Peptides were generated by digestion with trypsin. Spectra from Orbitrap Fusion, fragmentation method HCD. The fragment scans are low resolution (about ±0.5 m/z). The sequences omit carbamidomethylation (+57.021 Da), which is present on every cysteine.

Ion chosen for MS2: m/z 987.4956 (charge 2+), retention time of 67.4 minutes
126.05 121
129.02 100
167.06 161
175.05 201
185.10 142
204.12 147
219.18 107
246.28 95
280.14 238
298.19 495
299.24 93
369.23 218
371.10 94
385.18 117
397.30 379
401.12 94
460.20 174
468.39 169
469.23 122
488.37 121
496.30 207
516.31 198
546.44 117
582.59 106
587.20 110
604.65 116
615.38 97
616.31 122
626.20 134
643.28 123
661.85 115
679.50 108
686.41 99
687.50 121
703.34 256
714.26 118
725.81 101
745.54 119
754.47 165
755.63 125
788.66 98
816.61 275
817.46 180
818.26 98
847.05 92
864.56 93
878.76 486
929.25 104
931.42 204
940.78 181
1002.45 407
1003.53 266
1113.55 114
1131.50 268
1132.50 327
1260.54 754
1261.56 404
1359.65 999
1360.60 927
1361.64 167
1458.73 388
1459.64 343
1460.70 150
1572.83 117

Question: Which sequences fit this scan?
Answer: {"FAPSLVVEEADINEGLDR": "99%"}

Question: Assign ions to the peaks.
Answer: 175.05: y1 | 219.18: b2 | 298.19: b3-H2O | 385.18: b4-H2O or y3-H2O | 460.20: y4 | 516.31: b5 | 615.38: b6 | 686.41: a7 | 703.34: y6 | 714.26: b7 | 878.76: y16++ | 931.42: y8 | 1002.45: y9 | 1003.53: y9 M+1 | 1131.50: y10 | 1260.54: y11 | 1261.56: y11 M+1 | 1359.65: y12 | 1360.60: y12 M+1 | 1458.73: y13 | 1459.64: y13 M+1